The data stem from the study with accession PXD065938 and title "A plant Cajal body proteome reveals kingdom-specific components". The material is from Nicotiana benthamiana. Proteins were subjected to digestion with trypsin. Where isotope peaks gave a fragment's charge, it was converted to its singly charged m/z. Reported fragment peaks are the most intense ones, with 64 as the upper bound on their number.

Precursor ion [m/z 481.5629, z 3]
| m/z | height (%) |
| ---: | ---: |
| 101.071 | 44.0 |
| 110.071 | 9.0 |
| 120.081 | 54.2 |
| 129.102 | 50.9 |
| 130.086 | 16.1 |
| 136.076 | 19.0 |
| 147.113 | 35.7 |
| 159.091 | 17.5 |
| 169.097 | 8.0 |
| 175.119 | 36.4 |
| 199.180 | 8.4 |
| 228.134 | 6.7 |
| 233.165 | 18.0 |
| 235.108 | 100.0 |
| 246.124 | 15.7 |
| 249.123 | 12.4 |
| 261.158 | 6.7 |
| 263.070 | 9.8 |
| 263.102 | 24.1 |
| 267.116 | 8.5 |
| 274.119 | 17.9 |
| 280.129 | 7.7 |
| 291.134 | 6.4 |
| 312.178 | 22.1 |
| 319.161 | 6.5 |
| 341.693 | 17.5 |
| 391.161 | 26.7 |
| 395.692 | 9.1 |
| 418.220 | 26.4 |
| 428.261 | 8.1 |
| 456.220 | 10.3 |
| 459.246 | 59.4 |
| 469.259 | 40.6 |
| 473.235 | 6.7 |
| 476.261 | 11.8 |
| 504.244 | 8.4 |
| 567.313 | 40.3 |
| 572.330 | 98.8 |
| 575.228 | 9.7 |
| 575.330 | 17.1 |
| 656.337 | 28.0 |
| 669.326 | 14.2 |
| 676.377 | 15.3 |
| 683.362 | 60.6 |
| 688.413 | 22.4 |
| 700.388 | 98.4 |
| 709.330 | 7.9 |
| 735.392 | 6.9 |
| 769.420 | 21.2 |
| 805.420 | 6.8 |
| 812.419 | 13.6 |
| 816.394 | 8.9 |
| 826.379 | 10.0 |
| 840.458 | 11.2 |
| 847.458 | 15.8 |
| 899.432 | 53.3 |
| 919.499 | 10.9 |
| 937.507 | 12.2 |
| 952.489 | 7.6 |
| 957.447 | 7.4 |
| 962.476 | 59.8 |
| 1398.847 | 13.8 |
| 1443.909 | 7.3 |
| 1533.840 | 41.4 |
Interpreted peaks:
y_1 +K 147.113
y_3 +GD 319.161
y_4 +H 456.220
y_6 +SI 656.337
y_7 +L 769.420
y_8 +A 840.458
y_9 +P 937.507
y_9++ 469.259
b_2 +M[+15.9949]D 263.070
y_1-H2O 129.102
y_1-NH3 130.086
y_9-H2O 919.499
imm. H 110.071
imm. W 159.091
Possible sequences:
1. M[+15.9949]DGWPALSIHGDK: 0.99
Theoretical neutral mass: 1441.6660 Da
Intensity explained: 19%
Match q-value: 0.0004
Measured neutral mass: 1441.667 Da
Stretches of unproven order: M1-D2, G3-W4, S8-I9, G11-D12